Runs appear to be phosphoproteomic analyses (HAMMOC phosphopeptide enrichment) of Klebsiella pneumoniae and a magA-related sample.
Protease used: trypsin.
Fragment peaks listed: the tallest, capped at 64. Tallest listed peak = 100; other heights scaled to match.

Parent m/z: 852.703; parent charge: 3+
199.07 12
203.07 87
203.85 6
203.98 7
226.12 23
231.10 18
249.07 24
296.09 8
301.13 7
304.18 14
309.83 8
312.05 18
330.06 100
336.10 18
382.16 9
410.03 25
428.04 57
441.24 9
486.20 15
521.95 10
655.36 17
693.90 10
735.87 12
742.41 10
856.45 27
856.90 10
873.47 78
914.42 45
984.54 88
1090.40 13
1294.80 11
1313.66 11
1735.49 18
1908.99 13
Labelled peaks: y2 249.07, y3 336.10, b2 304.18, b3 441.24, b5 655.36, b6 742.41, b8 856.45, b9 984.54, b16^2 856.90, b17^2 914.42, internal PQME 486.20
Proposed peptides:
- RFHTLSGGKPQMEGADDYTESDD [fairly high]
Modified residues: none | Matched intensity: 33% | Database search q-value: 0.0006 | Stretches of unproven order: R1-F2, T4-L5, P10-D16, Y18-E20